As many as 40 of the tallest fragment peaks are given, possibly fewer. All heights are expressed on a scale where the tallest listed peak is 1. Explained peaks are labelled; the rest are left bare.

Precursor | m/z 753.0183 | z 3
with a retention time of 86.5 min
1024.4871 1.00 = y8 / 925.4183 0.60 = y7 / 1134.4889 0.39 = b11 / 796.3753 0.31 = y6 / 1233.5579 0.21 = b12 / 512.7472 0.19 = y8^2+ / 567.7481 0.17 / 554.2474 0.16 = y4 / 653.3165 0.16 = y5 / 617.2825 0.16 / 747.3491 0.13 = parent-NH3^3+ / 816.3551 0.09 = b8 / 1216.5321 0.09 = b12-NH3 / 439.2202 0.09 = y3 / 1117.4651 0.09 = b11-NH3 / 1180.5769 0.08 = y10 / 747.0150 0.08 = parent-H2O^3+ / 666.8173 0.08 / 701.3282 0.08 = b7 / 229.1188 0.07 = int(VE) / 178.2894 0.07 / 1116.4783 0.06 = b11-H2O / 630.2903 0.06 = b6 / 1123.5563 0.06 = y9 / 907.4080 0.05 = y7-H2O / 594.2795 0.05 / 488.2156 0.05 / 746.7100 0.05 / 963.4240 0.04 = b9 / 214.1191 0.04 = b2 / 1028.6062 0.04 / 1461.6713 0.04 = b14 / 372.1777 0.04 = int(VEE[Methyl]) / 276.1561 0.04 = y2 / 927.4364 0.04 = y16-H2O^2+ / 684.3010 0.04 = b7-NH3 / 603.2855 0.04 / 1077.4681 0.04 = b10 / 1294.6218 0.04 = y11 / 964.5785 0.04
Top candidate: VNDGPFADFNGVVEE[Methyl]VDYEK, probable, 90%
Modified residues: methylation on E15
Formula: C101H145N23O36
Theoretical neutral mass: 2256.0223 Da
Mass error: +4.8 ppm
Matched intensity: 86%
Cleavages seen: 14 of 19
Protein match: Transcription termination/antitermination protein NusG (nusG, P0AFG1)
Location: 136-155
Order not fixed by the main ion series: V1-N2, D3-F6, E19-K20

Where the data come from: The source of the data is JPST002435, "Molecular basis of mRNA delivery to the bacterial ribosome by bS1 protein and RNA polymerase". Species of origin: Escherichia coli. Sample details: fraction: peptide SEC fraction 8. The digesting enzyme was trypsin. Fragmentation: HCD; instrument: Orbitrap Fusion Lumos.